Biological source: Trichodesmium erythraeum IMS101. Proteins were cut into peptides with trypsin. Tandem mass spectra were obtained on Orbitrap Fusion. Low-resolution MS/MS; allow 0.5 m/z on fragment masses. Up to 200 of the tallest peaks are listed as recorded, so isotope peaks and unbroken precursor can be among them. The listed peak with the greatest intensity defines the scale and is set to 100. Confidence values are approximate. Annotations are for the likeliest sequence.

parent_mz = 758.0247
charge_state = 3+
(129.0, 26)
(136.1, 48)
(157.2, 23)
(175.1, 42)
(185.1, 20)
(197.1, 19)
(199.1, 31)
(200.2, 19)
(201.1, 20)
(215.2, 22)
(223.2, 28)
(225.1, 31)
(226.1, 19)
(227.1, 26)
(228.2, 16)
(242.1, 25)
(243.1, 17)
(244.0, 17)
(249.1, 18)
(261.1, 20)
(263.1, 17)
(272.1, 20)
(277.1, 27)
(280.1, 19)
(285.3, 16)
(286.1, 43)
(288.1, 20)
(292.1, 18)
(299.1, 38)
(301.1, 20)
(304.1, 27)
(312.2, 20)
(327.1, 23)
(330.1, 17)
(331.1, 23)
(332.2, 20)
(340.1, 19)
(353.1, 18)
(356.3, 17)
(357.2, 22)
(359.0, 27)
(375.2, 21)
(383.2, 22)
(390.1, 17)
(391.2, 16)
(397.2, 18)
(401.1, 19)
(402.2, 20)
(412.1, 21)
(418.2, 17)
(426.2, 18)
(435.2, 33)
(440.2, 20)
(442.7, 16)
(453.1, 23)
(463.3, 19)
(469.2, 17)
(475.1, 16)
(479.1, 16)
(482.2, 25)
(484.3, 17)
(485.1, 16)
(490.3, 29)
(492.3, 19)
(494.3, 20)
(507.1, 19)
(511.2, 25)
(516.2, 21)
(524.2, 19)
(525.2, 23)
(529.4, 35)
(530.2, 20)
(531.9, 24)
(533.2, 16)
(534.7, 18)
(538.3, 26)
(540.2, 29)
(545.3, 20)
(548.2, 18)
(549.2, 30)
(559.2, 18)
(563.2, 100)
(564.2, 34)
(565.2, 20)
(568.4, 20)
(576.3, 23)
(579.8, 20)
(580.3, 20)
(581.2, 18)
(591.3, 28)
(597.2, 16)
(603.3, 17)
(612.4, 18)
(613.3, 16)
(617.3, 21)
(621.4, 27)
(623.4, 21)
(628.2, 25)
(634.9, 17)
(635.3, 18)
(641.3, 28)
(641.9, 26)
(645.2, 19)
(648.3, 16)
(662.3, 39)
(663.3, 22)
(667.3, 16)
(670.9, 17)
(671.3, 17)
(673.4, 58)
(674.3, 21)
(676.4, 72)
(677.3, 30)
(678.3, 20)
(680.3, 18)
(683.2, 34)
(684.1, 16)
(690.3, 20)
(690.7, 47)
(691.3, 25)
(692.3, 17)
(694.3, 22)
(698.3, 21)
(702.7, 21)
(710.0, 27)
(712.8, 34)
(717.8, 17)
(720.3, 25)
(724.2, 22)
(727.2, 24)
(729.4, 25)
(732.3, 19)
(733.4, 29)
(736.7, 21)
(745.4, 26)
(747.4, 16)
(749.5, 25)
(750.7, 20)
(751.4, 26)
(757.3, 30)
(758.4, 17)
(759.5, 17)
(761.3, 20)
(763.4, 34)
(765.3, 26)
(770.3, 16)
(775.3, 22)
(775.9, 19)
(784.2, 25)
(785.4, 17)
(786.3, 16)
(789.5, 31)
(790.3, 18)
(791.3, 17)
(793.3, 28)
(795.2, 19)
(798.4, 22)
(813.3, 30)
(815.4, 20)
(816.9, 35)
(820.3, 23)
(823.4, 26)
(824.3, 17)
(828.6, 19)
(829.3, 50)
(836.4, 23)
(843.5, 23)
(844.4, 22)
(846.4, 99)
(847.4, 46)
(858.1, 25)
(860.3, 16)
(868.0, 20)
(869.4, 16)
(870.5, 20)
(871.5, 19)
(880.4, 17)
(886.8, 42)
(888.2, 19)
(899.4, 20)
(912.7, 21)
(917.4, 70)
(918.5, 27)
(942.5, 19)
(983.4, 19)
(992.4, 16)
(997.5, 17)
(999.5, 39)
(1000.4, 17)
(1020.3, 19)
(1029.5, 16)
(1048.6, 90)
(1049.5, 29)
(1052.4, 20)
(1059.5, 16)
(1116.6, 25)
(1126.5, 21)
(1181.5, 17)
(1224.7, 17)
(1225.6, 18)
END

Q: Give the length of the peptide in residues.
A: Its length is 21 residues.

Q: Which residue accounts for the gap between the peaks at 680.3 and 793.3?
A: The step is 113.0; leucine or isoleucine (L/I) has residue mass 113.1 and matches it.

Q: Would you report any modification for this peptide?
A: The answer is yes: carbamidomethylation on C5.

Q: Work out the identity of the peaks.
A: 175.1 (y1) | 304.1 (y2) | 391.2 (y3) | 492.3 (y4) | 563.2 (y5) | 676.4 (y6) | 789.5 (y7) | 846.4 (y8) | 917.4 (y9) | 1048.6 (y10) | 463.3 (b4) | 680.3 (b6) | 793.3 (b7) | 880.4 (b8) | 157.2 (y1-H2O) | 775.3 (b7-H2O) | 272.1 (a3) | 136.1 (immonium Y) | 564.2 (y5 isotope) | 677.3 (y6 isotope) | 790.3 (y7 isotope) | 847.4 (y8 isotope) | 918.5 (y9 isotope)

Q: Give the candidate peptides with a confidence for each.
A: VAEYC[+57.0215]GISESQMAGLLATSER (confidence 99%)

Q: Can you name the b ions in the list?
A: b4, b6, b7 and b8.

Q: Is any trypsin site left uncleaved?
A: The peptide contains none.